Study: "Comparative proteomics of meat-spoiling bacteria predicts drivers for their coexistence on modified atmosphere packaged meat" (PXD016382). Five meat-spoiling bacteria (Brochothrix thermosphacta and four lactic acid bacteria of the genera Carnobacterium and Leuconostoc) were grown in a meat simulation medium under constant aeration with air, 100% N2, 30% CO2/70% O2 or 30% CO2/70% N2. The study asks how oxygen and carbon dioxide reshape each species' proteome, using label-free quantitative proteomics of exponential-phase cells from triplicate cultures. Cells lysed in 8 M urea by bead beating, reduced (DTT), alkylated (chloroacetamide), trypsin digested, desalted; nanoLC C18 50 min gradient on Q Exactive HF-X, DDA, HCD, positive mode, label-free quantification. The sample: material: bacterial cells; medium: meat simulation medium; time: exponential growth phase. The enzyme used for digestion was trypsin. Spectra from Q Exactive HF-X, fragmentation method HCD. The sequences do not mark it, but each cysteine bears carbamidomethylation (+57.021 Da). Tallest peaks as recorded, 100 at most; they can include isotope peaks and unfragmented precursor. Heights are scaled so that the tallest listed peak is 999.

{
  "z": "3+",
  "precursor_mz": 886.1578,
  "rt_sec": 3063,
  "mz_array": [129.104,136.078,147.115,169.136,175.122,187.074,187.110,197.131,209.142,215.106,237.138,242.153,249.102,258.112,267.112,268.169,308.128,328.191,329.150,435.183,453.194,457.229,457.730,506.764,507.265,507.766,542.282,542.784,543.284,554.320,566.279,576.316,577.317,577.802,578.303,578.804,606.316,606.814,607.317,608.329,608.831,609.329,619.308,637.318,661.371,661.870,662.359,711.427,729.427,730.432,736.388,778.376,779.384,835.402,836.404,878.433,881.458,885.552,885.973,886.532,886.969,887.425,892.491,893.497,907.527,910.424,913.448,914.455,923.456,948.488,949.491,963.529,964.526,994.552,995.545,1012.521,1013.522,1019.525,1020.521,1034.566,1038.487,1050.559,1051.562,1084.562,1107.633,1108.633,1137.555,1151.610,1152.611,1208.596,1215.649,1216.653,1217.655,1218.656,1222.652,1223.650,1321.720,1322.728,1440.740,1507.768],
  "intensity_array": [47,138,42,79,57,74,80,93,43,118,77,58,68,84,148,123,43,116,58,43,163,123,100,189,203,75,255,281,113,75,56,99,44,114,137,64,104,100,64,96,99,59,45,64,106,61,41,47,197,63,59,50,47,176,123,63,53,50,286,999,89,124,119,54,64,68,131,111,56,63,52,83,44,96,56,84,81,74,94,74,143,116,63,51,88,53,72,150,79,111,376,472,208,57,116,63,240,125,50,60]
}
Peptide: DVILNRPIADVDIATSAYPEEVKK
How sure: confident, 99%
PTMs: none
Formula: C118H194N30O39
Calculated mass: 2655.4119 Da
Mass error: +14.9 ppm
Explained intensity: 23%
From protein: CCA-adding enzyme (cca, A0A1D2KUV8)
Protein's organism: Brochothrix thermosphacta
Observed mass: 2655.452 Da
Fragment ions:
y1	147.115
y6	729.427
y7	892.491
y8	963.529
y9	1050.559
y10	1151.610
y10²⁺	576.316
y11	1222.652
b2	215.106
b3	328.191
b6	711.427
b10	1107.633
b10²⁺	554.320
b12	1321.720
b12²⁺	661.371
y1-H2O	129.104
a2	187.110
Imm-Y	136.078
b12²⁺+i	661.870
y6+i	730.432
y7+i	893.497
y8+i	964.526
y9+i	1051.562
b10+i	1108.633
y10+i	1152.611
y11+i	1223.650
b12+i	1322.728